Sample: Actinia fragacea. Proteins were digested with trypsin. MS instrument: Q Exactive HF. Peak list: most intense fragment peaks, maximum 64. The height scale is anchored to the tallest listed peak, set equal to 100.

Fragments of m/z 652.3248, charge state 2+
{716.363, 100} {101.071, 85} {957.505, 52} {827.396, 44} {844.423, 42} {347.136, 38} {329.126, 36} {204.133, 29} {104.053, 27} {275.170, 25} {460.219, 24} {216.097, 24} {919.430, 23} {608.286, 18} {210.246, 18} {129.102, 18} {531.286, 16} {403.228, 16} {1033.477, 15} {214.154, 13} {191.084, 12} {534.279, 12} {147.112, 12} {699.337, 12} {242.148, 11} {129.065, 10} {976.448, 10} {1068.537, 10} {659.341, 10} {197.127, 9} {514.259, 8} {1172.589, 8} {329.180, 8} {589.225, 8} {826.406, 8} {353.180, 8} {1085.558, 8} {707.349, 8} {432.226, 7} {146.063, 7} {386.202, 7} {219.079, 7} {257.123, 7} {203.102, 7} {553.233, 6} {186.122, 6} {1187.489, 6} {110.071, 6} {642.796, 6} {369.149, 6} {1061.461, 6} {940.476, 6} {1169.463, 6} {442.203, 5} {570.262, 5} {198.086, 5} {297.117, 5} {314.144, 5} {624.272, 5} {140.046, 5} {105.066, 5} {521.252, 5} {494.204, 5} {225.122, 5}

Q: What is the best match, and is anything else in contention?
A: MSQLQGQQQAGK
Probability correct: 99%

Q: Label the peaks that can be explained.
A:
y1 147.112
y2 204.133
y3 275.170
y4 403.228
y5 531.286
y6 659.341
y7 716.363
y8 844.423
y9 957.505
y10 1085.558
y11 1172.589
b2 219.079
b3 347.136
b4 460.219
y1-H2O 129.102
y2-H2O 186.122
y4-NH3 386.202
y5-NH3 514.259
y7-NH3 699.337
y8-NH3 827.396
y9-NH3 940.476
y10-NH3 1068.537
b3-H2O 329.126
b5-H2O 570.262
a2 191.084
a4 432.226
internal AG 129.065
internal SQ-H2O 198.086
internal QL-CO 214.154
internal SQ 216.097
internal QL 242.148
internal QQ 257.123
internal QGQ 314.144
internal SQL 329.180
internal QGQQ 442.203
immonium Q 101.071
immonium M 104.053

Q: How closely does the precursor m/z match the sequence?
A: Since the calculated m/z is 652.3248, the error works out to 0.0 ppm.